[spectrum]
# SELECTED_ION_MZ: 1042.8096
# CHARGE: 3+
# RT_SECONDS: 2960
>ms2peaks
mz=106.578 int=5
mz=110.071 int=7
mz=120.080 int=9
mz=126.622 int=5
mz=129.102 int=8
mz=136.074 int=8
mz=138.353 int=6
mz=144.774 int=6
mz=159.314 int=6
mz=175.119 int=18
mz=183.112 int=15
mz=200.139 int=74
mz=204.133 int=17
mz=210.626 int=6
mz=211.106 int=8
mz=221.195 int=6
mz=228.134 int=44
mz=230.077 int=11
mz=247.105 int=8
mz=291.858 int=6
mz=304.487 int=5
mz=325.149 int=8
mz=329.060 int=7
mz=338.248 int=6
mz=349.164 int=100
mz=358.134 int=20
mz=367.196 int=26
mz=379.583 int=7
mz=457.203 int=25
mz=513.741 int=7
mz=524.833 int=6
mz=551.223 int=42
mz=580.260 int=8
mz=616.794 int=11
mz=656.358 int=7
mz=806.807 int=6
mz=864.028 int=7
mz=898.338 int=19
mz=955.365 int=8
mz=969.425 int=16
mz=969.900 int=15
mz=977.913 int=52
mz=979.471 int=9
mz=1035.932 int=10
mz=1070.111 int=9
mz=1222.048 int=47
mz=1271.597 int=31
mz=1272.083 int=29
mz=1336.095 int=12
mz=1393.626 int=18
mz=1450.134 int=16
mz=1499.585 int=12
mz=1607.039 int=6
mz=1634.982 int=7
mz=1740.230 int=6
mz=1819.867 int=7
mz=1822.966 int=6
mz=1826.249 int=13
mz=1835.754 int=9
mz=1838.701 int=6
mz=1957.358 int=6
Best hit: NLNDQVLFIDQGNRPLFEDMTDSDC[Propionamide]R, uncertain
Precursor neutral mass: 3125.407 Da
Fragment annotation: 175.119 y1+, 349.164 y2+, 551.223 y4+, 898.338 y7+, 977.913 y16++, 1222.048 y20++, 1271.597 y21++, 1450.134 y24++, 228.134 b2+, 457.203 b4+, 211.106 b2-NH3+, 325.149 b3-NH3+, 200.139 a2+, 230.077 int. ND, 358.134 int. NDQ, 120.080 Imm-F

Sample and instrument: The sample originates from Homo sapiens. The proteins were cleaved with trypsin. MS/MS on LTQ Orbitrap Velos, fragmentation by HCD.